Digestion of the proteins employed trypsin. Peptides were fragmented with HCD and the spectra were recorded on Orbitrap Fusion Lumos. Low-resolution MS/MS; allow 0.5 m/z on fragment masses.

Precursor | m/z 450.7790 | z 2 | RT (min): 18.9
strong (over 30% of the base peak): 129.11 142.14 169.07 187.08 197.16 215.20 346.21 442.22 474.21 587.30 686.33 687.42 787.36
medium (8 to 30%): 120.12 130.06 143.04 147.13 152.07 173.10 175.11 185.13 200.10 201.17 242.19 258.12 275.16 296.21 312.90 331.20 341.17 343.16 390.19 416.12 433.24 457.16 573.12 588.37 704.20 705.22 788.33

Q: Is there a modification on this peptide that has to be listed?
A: None.

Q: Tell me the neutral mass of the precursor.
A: Taking the proton mass 1.00728 off the m/z and then multiplying by 2 gives 899.543 Da.

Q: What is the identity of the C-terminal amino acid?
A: It is lysine (K).

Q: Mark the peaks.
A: [(147.13, "y1"), (275.16, "y2"), (346.21, "y3"), (474.21, "y4"), (587.30, "y5"), (686.33, "y6"), (787.36, "y7"), (215.20, "b2"), (129.11, "y1-H2O"), (258.12, "y2-NH3"), (457.16, "y4-NH3"), (197.16, "b2-H2O"), (296.21, "b3-H2O"), (187.08, "a2"), (442.22, "prec-H2O^2+"), (588.37, "y5 iso1"), (687.42, "y6 iso1"), (788.33, "y7 iso1")]

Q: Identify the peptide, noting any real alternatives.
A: LTVLQAQK
How sure: very high

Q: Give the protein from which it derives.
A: Centrosomal protein of 89 kDa (CEP89, Q96ST8, Homo sapiens), residues 542 to 549.

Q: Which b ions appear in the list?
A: b2.

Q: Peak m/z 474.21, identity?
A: Peak at m/z 474.21, assigned y4: the last 4 residues (QAQK), charge 1+.

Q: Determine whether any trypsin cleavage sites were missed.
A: No.